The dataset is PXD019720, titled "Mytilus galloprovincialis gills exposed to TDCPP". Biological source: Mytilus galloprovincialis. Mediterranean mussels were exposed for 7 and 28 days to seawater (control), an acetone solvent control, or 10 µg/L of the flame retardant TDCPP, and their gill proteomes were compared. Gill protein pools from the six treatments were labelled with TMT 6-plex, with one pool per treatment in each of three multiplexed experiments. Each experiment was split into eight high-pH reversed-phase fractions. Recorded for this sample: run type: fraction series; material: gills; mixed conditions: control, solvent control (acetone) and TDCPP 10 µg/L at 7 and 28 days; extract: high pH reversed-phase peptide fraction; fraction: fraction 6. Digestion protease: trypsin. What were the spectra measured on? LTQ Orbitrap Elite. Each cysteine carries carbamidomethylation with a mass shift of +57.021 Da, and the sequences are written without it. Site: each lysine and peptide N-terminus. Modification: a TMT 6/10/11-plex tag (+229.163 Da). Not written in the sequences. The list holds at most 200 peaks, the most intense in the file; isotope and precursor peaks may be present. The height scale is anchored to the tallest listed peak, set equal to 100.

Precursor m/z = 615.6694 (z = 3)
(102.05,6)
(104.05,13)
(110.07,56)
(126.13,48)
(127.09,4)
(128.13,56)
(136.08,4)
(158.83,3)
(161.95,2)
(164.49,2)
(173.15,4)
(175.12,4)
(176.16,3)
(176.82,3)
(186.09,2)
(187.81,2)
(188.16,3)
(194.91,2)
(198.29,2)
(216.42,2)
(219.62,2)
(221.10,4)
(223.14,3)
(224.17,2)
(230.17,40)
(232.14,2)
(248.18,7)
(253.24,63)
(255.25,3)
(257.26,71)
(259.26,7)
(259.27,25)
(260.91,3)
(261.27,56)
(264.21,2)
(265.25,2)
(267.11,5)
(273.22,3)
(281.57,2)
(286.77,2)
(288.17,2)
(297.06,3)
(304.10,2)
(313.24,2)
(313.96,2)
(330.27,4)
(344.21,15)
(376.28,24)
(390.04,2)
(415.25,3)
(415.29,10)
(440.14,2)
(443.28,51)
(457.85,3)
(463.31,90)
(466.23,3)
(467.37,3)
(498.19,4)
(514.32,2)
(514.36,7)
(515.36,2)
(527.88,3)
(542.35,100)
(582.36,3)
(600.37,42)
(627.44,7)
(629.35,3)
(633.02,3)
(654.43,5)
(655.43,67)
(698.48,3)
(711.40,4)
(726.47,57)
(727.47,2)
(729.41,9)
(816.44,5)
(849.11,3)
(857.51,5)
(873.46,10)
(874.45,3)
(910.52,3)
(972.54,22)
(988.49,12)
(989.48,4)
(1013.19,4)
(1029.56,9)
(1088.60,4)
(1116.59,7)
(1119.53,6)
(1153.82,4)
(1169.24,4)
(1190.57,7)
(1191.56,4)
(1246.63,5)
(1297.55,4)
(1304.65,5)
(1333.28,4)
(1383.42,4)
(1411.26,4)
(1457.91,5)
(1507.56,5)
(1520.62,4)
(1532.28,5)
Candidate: NVVIAMDGSEHSK
Match confidence: secure, 99%
Formula: C73[13C]8H135N19[15N]2O25S; Share of listed intensity explained: 65%; Bonds covered: 12 of 12; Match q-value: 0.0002; Measured neutral mass: 1843.986 Da; Stretches of unproven order: none
Annotation:
mz,ion
376.28,y1+
463.31,y2+
600.37,y3+
729.41,y4+
816.44,y5+
873.46,y6+
988.49,y7+
1119.53,y8+
1190.57,y9+
344.21,b1+
443.28,b2+
542.35,b3+
655.43,b4+
726.47,b5+
857.51,b6+
972.54,b7+
1029.56,b8+
1116.59,b9+
582.36,y3-H2O+
711.40,y4-H2O+
415.29,a2+
514.36,a3+
627.44,a4+
1088.60,a9+
267.11,int EH
304.10,int MDG
102.05,immonium E
104.05,immonium M
110.07,immonium H
230.17,tag ion
126.13,reporter ion
128.13,reporter ion
515.36,a3+ 13C
727.47,b5+ 13C